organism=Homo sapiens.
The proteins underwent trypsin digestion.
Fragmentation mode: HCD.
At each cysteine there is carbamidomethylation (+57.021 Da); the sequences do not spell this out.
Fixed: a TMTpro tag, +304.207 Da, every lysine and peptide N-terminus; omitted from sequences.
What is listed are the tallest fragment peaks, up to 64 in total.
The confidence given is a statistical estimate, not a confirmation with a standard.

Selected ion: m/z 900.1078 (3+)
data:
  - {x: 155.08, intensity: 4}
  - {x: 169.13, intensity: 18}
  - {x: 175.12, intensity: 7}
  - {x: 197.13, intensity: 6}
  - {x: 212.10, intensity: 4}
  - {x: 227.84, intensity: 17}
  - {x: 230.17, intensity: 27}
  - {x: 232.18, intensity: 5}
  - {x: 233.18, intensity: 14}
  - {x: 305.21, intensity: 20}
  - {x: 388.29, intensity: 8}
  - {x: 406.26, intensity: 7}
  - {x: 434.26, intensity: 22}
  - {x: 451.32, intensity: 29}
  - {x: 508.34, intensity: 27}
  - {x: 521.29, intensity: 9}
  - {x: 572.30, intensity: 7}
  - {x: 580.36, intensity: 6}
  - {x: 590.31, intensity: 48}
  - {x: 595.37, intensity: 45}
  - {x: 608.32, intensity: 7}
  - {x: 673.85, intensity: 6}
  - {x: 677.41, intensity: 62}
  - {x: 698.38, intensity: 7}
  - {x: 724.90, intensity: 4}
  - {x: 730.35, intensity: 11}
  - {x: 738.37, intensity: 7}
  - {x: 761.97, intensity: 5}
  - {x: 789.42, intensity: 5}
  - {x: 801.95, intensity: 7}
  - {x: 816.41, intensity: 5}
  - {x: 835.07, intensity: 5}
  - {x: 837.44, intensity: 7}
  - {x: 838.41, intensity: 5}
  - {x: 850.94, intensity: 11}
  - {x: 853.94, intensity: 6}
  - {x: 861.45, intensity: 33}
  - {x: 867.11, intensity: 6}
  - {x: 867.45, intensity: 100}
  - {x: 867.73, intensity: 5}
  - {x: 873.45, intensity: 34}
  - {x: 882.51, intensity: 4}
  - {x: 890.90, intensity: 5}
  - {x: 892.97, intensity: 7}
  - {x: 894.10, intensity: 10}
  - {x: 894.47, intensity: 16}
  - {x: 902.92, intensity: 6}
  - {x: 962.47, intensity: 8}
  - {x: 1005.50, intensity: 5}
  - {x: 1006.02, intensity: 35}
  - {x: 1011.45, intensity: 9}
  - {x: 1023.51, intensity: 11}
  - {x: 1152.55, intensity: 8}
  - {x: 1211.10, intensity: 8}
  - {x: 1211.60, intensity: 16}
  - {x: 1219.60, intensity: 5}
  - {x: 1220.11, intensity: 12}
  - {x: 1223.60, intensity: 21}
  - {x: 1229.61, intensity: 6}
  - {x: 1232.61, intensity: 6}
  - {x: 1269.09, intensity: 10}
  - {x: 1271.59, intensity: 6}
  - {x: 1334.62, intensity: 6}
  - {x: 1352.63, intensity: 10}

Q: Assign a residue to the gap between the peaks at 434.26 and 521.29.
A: Peak-to-peak difference 87.03; matches serine (S), residue mass 87.03.

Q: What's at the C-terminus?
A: Lysine (K).

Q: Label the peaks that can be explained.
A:
intact tag: 305.21
a1: 406.26
b1: 434.26
y1: 451.32
b2: 521.29
y2: 580.36
b3-H3PO4: 590.31
b6^2: 673.85
y3: 677.41
b8-H3PO4^2: 724.90
b7^2: 738.37
b9-H3PO4^2: 789.42
b5-H3PO4: 816.41
y4: 837.44
b9^2: 838.41
b10-H3PO4^2: 853.94
p-H3PO4^3: 867.45
y10^2: 892.97
p-H2O^3: 894.10
y5: 894.47
b10^2: 902.92
b12-H3PO4^2: 962.47
y6-H2O: 1005.50
y12^2: 1006.02
b12^2: 1011.45
y6: 1023.51
y7: 1152.55
y9-H2O: 1334.62
y9: 1352.63

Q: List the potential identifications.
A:
1. ESS(+79.97)PEKEAEEGCPEK - 99%

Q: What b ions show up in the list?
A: b1, b2, b6, b7, b9, b10 and b12.

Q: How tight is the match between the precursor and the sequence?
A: The calculated value is m/z 900.1082, and the resulting error is -0.4 ppm.